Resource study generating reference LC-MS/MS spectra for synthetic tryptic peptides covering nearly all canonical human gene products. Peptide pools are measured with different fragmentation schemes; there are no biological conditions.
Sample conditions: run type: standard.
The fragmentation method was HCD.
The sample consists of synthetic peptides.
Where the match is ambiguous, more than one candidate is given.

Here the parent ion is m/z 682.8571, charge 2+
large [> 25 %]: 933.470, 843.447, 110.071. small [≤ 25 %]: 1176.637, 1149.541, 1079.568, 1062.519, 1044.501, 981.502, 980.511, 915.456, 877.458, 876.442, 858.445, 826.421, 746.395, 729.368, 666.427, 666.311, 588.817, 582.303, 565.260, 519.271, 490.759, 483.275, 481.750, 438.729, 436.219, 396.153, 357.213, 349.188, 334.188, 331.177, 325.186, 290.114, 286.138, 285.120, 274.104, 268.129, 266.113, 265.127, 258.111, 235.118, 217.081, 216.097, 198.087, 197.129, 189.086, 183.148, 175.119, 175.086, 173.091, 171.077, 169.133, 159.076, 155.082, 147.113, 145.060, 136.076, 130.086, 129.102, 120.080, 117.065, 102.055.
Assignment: TSPVHPNLWASR
Probability correct: 0.99
Molecular formula: C61H93N19O17; Intensity explained: 52%; Order not shown by the fragments: T1-S2, N7-L8, W9-S11
Peak labels: 843.447 y7, 110.071 imm(H), 980.511 y8, 490.759 y8 2+, 481.750 y8-H2O 2+, 175.119 y1, 169.133 int(PV-CO), 1079.568 y9, 268.129 b3-H2O, 334.188 int(PVH), 588.817 y10 2+, 189.086 b2, 746.395 y6, 159.076 int(AS), 1176.637 y10, 826.421 y7-NH3, 582.303 int(PNLWA), 325.186 int(PNL), 235.118 int(HP), 519.271 y4, 286.138 b3, 171.077 b2-H2O, 729.368 y6-NH3, 197.129 int(PV)